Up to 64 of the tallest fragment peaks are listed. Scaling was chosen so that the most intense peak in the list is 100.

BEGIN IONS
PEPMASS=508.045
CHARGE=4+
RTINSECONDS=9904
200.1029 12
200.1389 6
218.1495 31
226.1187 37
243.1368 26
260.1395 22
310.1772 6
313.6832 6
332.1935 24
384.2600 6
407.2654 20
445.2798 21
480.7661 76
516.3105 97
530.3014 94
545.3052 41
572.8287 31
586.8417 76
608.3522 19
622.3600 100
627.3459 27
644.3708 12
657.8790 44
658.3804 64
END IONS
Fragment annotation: 200.1029: internal AQ; 200.1389: y2-H2O; 218.1495: y2; 332.1935: y3; 384.2600: b4; 445.2798: y4; 480.7661: b10^2; 516.3105: y5; 530.3014: b11^2; 586.8417: b12^2; 622.3600: b13^2; 627.3459: y6-NH3; 644.3708: y6; 657.8790: b14^2; 658.3804: b14^2 M+1
Putative peptide: GVKVPGHVDAVLAAAQALNKA (prob. 99%)
Monoisotopic mass: 2028.1480 Da
Matched intensity: 77%
Bonds covered: 11 of 20
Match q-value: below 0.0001
From protein: thioredoxin-dependent peroxiredoxin (PP_1235, Q88NH4)
Species: Pseudomonas putida
Observed mass: 2028.151 Da

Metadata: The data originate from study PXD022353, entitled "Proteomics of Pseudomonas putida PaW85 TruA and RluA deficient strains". The sample was obtained from Pseudomonas putida KT2440. Recorded for this sample: strain: PaW85 (KT2440 isogenic); material: whole cells; genotype: truA deletion; medium: M9 glucose + casamino acids; time: mid-log phase. Cleavage enzyme: trypsin. Instrument = LTQ Orbitrap XL.